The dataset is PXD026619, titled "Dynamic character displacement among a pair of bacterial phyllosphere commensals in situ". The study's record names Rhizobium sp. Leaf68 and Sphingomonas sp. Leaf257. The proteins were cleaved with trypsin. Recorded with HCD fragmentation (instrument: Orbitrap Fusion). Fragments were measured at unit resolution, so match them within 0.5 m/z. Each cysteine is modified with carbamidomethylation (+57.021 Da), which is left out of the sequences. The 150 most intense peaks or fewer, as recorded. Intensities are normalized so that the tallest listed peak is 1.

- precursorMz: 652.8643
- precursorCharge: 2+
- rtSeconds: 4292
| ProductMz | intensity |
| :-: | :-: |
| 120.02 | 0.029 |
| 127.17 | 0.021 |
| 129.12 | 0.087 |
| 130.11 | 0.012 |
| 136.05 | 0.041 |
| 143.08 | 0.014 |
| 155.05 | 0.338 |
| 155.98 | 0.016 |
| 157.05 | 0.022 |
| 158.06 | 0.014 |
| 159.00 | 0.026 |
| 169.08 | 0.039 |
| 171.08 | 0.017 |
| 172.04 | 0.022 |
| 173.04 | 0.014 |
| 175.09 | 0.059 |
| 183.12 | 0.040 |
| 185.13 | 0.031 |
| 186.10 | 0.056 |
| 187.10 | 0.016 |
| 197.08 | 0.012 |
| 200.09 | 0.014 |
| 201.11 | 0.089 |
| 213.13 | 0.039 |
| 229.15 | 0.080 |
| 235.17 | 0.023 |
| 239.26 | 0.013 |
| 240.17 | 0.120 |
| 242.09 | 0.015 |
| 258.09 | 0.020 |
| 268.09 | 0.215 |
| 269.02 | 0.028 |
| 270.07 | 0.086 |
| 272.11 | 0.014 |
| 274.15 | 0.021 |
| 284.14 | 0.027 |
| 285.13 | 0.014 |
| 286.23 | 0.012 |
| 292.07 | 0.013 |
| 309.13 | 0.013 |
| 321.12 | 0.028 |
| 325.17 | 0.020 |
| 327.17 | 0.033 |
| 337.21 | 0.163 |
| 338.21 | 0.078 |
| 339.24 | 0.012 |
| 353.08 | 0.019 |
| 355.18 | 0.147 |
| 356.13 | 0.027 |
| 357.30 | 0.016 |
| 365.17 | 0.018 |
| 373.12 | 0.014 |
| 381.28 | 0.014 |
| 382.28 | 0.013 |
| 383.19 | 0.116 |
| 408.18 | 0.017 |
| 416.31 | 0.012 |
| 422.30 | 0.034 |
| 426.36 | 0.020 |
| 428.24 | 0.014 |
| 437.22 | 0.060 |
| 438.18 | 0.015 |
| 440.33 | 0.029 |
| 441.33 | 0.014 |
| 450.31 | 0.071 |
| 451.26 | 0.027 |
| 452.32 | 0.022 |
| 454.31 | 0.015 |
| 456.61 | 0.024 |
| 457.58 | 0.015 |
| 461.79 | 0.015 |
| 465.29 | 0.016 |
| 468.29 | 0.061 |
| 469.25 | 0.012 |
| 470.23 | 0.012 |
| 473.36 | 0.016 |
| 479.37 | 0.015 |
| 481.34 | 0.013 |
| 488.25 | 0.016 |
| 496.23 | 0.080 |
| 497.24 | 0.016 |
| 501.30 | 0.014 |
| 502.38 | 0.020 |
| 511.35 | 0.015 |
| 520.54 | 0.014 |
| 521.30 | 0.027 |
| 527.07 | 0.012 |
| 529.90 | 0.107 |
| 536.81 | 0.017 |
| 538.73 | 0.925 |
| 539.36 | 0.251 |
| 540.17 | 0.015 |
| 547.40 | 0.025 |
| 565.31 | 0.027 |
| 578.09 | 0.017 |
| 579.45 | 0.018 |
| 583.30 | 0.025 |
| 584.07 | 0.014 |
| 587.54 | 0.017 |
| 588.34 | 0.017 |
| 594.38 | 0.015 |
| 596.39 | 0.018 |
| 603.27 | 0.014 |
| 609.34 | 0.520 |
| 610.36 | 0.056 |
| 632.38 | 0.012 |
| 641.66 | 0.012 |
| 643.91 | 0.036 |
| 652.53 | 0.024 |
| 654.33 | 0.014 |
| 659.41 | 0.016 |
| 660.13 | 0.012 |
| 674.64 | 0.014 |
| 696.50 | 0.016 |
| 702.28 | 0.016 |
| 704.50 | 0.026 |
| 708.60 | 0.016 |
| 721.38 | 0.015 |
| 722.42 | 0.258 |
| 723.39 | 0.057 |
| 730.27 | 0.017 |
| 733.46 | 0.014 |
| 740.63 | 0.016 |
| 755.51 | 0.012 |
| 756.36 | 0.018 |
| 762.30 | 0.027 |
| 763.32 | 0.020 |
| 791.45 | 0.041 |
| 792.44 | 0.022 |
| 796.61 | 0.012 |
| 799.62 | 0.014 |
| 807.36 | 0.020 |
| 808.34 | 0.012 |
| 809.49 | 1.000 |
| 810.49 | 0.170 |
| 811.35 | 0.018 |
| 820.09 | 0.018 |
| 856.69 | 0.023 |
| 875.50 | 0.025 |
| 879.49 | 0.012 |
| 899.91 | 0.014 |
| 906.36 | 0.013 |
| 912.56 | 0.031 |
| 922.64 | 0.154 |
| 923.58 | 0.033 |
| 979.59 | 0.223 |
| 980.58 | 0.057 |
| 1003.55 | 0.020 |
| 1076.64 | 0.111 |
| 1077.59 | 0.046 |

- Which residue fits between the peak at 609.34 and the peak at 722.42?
  It works out to 113.08, which fits leucine or isoleucine (L/I) (residue mass 113.08).

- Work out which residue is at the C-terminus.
  Arginine, written R.

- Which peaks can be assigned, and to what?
  175.09: y1
338.21: y2
437.22: y3
609.34: y5
722.42: y6
809.49: y7
922.64: y8
979.59: y9
1076.64: y10
538.73: y10^2+
229.15: b2
383.19: b4
496.23: b5
583.30: b6
157.05: y1-H2O
321.12: y2-NH3
521.30: y4-NH3
704.50: y6-H2O
791.45: y7-H2O
529.90: y10-H2O^2+
565.31: b6-H2O
201.11: a2
355.18: a4
468.29: a5
643.91: precursor-H2O^2+
136.05: imm(Y)
438.18: y3 13C
497.24: b5 13C
610.36: y5 13C
723.39: y6 13C
810.49: y7 13C
923.58: y8 13C
980.58: y9 13C
1077.59: y10 13C

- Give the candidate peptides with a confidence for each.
  - IDPGISIATVYR (confidence 99%)

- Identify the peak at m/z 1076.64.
  The signal at m/z 1076.64 corresponds to y10, namely the last 10 residues (PGISIATVYR), charge 1+.

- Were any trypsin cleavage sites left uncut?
  No site was missed.

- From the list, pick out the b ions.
  b2, b4, b5 and b6.